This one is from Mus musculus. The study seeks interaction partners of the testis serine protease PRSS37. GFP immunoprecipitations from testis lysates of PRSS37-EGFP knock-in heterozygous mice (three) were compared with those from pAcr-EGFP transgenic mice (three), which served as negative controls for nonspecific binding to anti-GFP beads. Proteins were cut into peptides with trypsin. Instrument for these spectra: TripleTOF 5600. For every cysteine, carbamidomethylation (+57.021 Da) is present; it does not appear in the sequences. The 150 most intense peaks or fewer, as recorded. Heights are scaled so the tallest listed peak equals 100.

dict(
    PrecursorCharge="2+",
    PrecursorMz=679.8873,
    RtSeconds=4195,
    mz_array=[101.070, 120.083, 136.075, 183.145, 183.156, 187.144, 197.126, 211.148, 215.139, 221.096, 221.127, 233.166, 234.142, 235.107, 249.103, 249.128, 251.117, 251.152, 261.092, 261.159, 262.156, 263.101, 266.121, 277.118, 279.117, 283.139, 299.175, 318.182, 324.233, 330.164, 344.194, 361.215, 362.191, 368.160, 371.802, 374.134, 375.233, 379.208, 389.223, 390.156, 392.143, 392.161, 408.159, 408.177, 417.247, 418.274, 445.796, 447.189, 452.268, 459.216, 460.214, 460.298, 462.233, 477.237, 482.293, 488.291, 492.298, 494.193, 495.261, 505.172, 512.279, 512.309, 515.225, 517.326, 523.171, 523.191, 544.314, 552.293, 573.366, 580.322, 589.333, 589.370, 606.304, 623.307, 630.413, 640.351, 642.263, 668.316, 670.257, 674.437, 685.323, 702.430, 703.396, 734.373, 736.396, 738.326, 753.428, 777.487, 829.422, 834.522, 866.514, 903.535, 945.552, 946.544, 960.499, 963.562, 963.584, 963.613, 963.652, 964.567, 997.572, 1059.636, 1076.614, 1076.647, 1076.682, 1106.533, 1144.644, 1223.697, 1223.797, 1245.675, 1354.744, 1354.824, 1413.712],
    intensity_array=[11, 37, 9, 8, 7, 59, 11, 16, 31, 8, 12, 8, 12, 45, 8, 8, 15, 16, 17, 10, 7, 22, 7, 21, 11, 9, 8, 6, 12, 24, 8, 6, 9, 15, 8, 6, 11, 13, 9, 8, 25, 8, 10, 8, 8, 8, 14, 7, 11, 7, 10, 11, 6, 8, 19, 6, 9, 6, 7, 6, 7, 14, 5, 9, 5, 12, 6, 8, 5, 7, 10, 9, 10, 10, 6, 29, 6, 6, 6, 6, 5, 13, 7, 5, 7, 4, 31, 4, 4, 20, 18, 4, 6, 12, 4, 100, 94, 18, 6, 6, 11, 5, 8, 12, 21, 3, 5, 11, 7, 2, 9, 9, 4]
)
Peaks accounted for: immonium F = 120.083; immonium Y = 136.075; a2+ = 187.144; b2-H2O+ = 197.126; b2+ = 215.139; y2+ = 234.142; b3-H2O+ = 344.194; y4+ = 418.274; y5+ = 517.326; y6+ = 630.413; y7+ = 777.487; y8+ = 834.522; y9+ = 997.572; y10+ = 1144.644; y11+ = 1245.675
Suggested sequence: LTFYGFLVALSK (prob. 0.99)
PTMs: none
Molecular formula: C68H103N13O16
Monoisotopic mass: 1357.7646 Da
Bonds covered: 9 of 11
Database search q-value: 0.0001
Species: Mus musculus
Measured neutral mass: 1357.760 Da
Order not fixed by the main ion series: A9-L10, S11-K12